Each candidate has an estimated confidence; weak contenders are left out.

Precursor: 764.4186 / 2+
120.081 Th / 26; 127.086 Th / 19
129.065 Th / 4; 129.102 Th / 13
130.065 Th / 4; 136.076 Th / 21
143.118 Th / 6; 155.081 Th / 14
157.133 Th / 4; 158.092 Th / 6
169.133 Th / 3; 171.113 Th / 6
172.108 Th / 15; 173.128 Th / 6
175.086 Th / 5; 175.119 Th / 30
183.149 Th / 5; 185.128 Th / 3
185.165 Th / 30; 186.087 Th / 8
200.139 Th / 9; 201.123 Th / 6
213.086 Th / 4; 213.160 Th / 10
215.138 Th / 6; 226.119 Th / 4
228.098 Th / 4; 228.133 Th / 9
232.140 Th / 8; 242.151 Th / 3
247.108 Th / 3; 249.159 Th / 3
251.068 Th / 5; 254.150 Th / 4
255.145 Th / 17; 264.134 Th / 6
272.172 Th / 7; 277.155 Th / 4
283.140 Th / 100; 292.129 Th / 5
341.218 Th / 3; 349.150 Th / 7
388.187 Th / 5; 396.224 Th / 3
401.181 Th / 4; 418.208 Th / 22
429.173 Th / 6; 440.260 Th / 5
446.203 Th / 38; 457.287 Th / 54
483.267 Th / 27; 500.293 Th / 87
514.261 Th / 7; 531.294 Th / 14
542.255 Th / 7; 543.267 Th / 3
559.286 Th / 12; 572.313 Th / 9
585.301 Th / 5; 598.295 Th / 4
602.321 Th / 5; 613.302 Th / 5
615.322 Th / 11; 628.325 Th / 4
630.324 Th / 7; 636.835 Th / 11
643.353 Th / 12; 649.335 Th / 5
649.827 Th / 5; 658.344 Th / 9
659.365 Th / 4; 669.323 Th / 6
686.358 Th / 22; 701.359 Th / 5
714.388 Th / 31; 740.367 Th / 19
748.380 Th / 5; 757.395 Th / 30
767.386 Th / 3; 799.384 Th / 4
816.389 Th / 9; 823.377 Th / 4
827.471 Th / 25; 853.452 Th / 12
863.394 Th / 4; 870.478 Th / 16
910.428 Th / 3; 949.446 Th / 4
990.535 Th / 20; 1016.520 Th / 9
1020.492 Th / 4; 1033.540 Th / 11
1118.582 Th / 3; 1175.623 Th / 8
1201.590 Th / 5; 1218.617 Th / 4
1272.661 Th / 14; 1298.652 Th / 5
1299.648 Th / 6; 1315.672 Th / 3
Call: unidentified
Precursor neutral mass: 1526.823 Da

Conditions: Protease for the digest: trypsin.